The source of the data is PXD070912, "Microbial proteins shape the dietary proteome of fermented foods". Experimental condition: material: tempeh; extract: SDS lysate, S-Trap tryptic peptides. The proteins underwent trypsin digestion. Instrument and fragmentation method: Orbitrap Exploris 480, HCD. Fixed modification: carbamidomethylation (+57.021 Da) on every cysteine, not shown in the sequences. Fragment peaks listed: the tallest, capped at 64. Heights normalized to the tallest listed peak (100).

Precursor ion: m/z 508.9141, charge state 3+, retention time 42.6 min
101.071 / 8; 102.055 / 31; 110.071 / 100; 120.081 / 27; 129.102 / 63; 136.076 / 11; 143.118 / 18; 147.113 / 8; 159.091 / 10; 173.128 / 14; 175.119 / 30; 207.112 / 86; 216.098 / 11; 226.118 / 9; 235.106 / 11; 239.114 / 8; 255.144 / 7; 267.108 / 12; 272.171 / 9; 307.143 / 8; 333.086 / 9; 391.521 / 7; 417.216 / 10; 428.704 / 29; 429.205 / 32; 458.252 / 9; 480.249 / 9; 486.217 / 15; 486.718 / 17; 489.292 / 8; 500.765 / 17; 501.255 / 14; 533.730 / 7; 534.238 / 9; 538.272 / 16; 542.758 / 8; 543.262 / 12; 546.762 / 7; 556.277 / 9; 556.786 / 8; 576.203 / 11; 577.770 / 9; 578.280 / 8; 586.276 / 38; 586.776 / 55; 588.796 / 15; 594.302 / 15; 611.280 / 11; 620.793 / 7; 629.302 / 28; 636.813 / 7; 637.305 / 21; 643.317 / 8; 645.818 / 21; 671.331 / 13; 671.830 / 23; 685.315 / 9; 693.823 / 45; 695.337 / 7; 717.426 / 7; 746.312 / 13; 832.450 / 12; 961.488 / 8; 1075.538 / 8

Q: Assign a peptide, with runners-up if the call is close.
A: SFNTNEDTAEKLR
Confidence in the match: 0.99

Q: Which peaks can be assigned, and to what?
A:
imm(E): 102.055
imm(F): 120.081
y1: 175.119
a2: 207.112
b2: 235.106
y9^2+: 538.272
y10^2+: 588.796
y11-H2O^2+: 636.813
y11-NH3^2+: 637.305
y11^2+: 645.818
y6: 717.426
y7: 832.450
y8: 961.488
y9: 1075.538

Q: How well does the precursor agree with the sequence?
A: -0.7 ppm, based on a calculated m/z of 508.9145.